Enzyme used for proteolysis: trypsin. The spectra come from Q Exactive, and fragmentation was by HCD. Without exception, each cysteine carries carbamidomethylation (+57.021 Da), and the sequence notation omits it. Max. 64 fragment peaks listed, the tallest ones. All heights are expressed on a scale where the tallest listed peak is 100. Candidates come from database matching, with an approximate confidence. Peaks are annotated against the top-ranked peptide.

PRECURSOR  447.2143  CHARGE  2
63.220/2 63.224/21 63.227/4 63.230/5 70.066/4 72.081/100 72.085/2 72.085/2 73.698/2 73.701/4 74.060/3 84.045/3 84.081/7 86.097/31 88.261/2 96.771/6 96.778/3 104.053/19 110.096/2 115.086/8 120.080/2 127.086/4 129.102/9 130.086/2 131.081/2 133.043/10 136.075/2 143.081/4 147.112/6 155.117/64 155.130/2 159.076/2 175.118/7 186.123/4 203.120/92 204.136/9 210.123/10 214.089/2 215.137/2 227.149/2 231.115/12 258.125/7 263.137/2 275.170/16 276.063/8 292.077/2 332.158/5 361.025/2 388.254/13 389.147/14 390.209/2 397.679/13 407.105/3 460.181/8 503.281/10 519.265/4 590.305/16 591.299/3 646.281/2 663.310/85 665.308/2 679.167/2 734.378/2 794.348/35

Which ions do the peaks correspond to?
147.112 → y1 +K
204.136 → y2 +G
275.170 → y3 +A
388.254 → y4 +L
503.281 → y5 +D
663.310 → y6 +C
332.158 → y6 2+
794.348 → y7 +M
397.679 → y7 2+
231.115 → b2 +VM
129.102 → y1-H2O
130.086 → y1-NH3
186.123 → y2-H2O
646.281 → y6-NH3
203.120 → a2
276.063 → internal-CD
292.077 → internal-MC
389.147 → internal-CDL
407.105 → internal-MCD
460.181 → internal-CDLA
72.081 → imm(V)
84.081 → imm(K-NH3)
86.097 → imm(L/I)
104.053 → imm(M)
133.043 → imm(C(cam))

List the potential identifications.
1. VMCDLAGK | 99%

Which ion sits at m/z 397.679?
The ion y7 2+ gives the peak at m/z 397.679; it corresponds to the last 7 residues (MCDLAGK), charge 2+.

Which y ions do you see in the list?
y1, y2, y3, y4, y5, y6 and y7.

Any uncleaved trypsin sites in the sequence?
There are none.

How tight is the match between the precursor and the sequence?
Compared with the calculated m/z (447.2146), the error amounts to -0.7 ppm.